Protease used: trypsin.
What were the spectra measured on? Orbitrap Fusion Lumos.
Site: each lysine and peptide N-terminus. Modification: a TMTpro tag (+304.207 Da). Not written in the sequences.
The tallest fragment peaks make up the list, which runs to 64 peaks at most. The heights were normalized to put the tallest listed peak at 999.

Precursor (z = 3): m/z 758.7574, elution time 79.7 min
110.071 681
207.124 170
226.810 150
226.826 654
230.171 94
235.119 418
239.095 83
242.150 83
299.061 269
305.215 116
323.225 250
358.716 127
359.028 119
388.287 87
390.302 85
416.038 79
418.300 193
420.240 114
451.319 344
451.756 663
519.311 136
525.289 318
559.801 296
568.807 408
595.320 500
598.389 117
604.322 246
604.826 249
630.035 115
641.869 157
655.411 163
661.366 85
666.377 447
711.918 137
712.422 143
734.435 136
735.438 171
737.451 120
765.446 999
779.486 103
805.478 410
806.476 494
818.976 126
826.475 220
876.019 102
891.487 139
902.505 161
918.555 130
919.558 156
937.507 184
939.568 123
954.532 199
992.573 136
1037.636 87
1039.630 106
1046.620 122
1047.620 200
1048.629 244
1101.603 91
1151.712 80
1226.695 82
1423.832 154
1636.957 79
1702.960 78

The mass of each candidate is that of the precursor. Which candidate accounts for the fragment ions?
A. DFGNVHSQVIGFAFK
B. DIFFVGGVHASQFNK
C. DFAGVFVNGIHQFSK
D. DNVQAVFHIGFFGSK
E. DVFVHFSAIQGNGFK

E, namely DVFVHFSAIQGNGFK. In terms of matched b and y ions, the counts are 3 for A, 3 for B, 3 for C, 2 for D and 14 for E.

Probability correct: 0.99
Assignments:
  451.319 y1
  598.389 y2
  655.411 y3
  826.475 y5
  954.532 y6
  420.240 b1
  519.311 b2
  666.377 b3
  765.446 b4
  902.505 b5
  451.756 b5 2+
  525.289 b6 2+
  568.807 b7 2+
  604.322 b8 2+
  937.507 y6-NH3
  559.801 b7-H2O 2+
  595.320 b8-H2O 2+
  737.451 a4
  242.150 internal IQ
  110.071 imm(H)
  305.215 whole tag
  604.826 b8 2+ M+1